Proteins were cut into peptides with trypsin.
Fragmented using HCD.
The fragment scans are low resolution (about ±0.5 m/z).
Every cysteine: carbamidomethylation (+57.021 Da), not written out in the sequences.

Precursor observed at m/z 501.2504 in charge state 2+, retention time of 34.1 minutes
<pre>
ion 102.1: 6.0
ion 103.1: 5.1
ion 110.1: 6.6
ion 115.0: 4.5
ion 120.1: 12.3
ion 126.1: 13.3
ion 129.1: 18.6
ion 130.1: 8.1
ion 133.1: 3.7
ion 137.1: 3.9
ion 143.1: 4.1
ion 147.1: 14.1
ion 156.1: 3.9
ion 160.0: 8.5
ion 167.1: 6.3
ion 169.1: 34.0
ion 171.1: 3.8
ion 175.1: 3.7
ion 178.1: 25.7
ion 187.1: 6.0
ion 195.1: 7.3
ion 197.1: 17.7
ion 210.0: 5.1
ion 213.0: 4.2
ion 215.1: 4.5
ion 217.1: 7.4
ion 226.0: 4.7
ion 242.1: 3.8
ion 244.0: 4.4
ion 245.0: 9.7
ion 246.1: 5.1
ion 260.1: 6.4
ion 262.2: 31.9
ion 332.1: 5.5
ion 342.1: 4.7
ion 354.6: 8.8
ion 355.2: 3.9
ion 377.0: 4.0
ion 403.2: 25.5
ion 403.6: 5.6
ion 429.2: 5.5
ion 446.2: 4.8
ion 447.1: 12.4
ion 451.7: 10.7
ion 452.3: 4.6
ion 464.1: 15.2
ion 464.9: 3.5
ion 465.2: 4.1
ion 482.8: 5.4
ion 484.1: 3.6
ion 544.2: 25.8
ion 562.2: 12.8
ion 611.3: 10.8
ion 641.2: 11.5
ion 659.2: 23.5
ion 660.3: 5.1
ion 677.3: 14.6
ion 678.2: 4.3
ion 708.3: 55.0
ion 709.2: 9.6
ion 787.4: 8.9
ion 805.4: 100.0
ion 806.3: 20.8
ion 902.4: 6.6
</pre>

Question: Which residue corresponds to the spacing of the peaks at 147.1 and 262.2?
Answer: A difference of 115.1 is observed; it matches aspartate (D), residue mass 115.0.

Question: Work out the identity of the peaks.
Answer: [(147.1, "y1"), (262.2, "y2"), (377.0, "y3"), (464.1, "y4"), (611.3, "y5"), (708.3, "y6"), (354.6, "y6^2+"), (805.4, "y7"), (403.2, "y7^2+"), (902.4, "y8"), (451.7, "y8^2+"), (197.1, "b2"), (129.1, "y1-18"), (245.0, "y2-17"), (446.2, "y4-18"), (447.1, "y4-17"), (787.4, "y7-18"), (169.1, "a2"), (120.1, "imm(F)"), (709.2, "y6 13C"), (806.3, "y7 13C")]

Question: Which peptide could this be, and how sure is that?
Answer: VPPPFSDDK (0.99)

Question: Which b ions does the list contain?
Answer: b2.

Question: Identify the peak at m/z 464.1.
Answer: m/z 464.1: y4, the last 4 residues (SDDK), charge 1+.

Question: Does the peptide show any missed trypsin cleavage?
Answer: There are none.